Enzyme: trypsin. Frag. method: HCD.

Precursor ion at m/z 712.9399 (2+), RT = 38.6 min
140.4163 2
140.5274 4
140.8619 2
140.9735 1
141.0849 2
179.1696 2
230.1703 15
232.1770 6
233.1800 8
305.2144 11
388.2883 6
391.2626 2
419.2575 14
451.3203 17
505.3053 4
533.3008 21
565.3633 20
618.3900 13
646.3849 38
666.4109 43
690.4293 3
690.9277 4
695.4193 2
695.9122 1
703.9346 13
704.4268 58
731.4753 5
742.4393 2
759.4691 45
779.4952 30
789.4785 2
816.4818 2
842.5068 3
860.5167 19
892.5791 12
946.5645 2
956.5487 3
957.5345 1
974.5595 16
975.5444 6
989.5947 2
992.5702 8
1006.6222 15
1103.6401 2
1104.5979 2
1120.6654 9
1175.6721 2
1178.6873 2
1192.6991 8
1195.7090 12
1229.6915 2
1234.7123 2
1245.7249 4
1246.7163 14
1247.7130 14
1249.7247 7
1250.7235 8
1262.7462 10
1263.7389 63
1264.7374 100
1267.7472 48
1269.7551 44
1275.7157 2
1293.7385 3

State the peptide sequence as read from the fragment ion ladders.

The neutral mass is 1423.865 Da for the 2+ precursor at m/z 712.9399.

From a start of water plus a proton (19.018), the y ions read from the C-terminal end:
y1 451.3203: +432.3025 = K(+304.21)
y2 565.3633: +114.0430 = N
y3 666.4109: +101.0476 = T
y4 779.4952: +113.0843 = L/I
y5 892.5791: +113.0839 = L/I
y6 1006.6222: +114.0431 = N
From: last y ion; to: whole peptide (MH+); difference: 418.25 = N with the terminal +304.21

Reading from the N-terminal end, the b series starts at a proton (1.007):
b1 419.2575: +418.2502 = N with the terminal +304.21
b2 533.3008: +114.0433 = N
b3 646.3849: +113.0841 = L/I
b4 759.4691: +113.0842 = L/I
b5 860.5167: +101.0476 = T
b6 974.5595: +114.0428 = N
MH+ - H2O - last b ion: 432.30 = K(+304.21)

Peptide matched to the spectrum: (tmtpro)-NNLLTNK(tmtpro), computed mass 1423.864 Da. The mass differences alone cannot distinguish L from I.

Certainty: near certain
Interpreted peaks: y1 = 451.3203; y2 = 565.3633; y3 = 666.4109; y4 = 779.4952; y5 = 892.5791; y6 = 1006.6222; b1 = 419.2575; b2 = 533.3008; b3 = 646.3849; b4 = 759.4691; b5 = 860.5167; b6 = 974.5595; y6-17 = 989.5947; b4-17 = 742.4393; b5-18 = 842.5068; b6-18 = 956.5487; b6-17 = 957.5345; a1 = 391.2626; a2 = 505.3053; a3 = 618.3900; a4 = 731.4753; a6 = 946.5645; precursor-18(2+) = 703.9346; precursor-17(2+) = 704.4268; cleaved tag = 305.2144